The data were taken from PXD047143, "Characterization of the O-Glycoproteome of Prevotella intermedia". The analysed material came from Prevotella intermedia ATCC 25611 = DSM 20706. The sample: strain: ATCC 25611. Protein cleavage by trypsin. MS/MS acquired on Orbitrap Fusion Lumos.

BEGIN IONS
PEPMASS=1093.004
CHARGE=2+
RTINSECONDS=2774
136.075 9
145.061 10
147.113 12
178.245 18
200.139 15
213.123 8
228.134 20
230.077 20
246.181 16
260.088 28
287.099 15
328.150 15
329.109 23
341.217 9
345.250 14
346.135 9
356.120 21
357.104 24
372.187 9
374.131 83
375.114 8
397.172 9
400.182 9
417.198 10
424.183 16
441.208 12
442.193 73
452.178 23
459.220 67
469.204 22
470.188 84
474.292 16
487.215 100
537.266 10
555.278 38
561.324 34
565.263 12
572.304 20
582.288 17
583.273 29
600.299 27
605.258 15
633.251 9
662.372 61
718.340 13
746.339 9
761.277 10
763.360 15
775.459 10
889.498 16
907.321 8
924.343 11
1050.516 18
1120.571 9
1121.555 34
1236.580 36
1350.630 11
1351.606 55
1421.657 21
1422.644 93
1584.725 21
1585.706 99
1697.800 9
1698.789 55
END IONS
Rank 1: SGDNILYADDAC[+57.0215]N[+0.9840]ITSEVVK [0.95]
Mods: carbamidomethylation on C12 and deamidation on N13
Molecular formula: C91H145N23O37S
Backbone bonds with an ion: 17 of 19
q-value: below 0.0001
Measured neutral mass: 2183.993 Da
Residues whose order the peaks leave open: S1-G2, C12-N13
Marked peaks: 136.075 [Y immonium] | 145.061 [b2] | 147.113 [y1] | 200.139 [internal NI-CO] | 228.134 [internal NI] | 230.077 [internal DN] | 246.181 [y2] | 260.088 [b3] | 287.099 [internal GDN] | 341.217 [internal NIL] | 345.250 [y3] | 346.135 [a4] | 356.120 [b4-H2O] | 357.104 [b4-NH3] | 374.131 [b4] | 400.182 [internal GDNI] | 417.198 [internal N[+0.9840]ITS] | 459.220 [a5] | 469.204 [b5-H2O] | 470.188 [b5-NH3] | 474.292 [y4] | 487.215 [b5] | 561.324 [y5] | 572.304 [a6] | 582.288 [b6-H2O] | 583.273 [b6-NH3] | 600.299 [b6] | 662.372 [y6] | 746.339 [b7-NH3] | 763.360 [b7] | 775.459 [y7] | 1050.516 [y9] | 1121.555 [y10] | 1236.580 [y11] | 1351.606 [y12] | 1422.644 [y13] | 1585.706 [y14] | 1698.789 [y15]